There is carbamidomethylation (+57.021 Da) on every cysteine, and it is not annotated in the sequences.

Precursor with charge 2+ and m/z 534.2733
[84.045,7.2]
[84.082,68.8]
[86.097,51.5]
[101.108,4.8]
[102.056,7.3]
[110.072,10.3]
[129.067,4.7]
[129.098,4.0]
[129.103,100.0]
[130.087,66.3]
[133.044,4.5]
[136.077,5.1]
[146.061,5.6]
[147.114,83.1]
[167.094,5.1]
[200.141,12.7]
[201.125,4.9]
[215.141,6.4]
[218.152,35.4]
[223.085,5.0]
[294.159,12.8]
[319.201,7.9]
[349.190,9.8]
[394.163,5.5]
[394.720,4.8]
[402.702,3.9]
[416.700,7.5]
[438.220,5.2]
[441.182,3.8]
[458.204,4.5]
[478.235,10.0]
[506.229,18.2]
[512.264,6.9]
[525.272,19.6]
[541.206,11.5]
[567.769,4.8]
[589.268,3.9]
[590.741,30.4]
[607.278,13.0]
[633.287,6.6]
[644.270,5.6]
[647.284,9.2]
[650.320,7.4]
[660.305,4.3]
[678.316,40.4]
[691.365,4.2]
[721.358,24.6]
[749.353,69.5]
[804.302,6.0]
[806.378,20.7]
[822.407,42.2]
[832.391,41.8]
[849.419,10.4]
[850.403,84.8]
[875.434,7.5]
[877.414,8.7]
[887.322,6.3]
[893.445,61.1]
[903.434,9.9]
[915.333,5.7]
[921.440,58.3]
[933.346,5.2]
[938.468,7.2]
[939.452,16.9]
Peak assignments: none made
Peptide: unidentified
Neutral mass: 1066.532 Da

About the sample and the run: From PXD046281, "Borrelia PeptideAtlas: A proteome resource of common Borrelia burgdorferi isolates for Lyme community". Organism: Borreliella burgdorferi. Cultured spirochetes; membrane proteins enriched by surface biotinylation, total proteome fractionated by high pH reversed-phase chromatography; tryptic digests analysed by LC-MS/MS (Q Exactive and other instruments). Conditions of this sample: run type: fraction series; strain: B31-5A4; extract: total proteome, high pH reversed-phase fractionation; fraction: fraction 12.